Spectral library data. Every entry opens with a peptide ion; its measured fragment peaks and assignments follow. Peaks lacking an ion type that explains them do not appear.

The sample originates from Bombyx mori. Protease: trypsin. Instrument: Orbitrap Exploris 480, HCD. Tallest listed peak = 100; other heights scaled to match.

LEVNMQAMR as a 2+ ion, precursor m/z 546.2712
peak 158.093 6 y1-NH3
peak 175.119 29 y1
peak 214.119 11 internal-VN
peak 215.139 87 a2
peak 243.134 82 b2
peak 306.159 8 y2
peak 377.197 17 y3
peak 488.231 8 y4-NH3
peak 505.256 27 y4
peak 636.297 34 y5
peak 733.313 10 y6-NH3
peak 750.339 85 y6
peak 832.380 9 y7-NH3
peak 849.408 100 y7
peak 960.441 8 y8-H2O
peak 978.452 30 y8
ID confidence: 0.99

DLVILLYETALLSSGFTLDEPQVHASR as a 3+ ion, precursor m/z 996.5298
peak 213.160 11 internal-LV
peak 227.176 18 internal-IL
peak 229.119 85 b2
peak 262.153 12 y2
peak 328.187 100 b3
peak 333.188 16 y3
peak 441.272 57 b4
peak 470.248 32 y4
peak 554.356 34 b5
peak 794.429 53 y7
peak 923.470 38 y8
peak 1015.021 11 y19²⁺
peak 1038.501 27 y9
peak 1151.582 16 y10
peak 1252.632 29 y11
peak 1381.700 10 y12-H2O
peak 1399.699 10 y12
peak 1456.721 21 y13
peak 1543.753 24 y14
peak 1630.788 49 y15
peak 1743.881 25 y16
ID confidence: 0.99